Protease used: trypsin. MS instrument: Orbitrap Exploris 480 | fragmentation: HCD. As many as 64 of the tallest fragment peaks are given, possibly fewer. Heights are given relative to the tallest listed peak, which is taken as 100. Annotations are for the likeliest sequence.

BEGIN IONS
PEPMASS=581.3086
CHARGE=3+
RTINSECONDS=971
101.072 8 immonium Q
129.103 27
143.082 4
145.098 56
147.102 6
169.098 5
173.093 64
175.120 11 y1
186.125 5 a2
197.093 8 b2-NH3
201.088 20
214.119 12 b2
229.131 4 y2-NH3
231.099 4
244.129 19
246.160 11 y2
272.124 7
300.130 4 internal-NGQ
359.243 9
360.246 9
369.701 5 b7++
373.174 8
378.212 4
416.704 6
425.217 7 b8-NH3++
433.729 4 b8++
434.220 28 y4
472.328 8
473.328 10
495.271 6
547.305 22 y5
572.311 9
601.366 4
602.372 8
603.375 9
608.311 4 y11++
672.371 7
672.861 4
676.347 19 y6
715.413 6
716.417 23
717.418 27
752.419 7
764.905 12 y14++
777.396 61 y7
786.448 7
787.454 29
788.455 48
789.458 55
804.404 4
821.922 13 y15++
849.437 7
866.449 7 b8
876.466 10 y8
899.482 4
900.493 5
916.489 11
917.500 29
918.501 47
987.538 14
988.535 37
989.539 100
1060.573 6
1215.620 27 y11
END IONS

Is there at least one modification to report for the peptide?
No, none.

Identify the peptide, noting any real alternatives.
VNGQKPNQVTELGMAR - firm, 99%
Another precursor seems to contribute: TAAEANEIIAR, charge 2, m/z 579.81; its peaks: 173.093: b2; 244.129: b3; 359.243: y3; 373.174: b4; 472.328: y4; 601.366: y5; 715.413: y6; 786.448: y7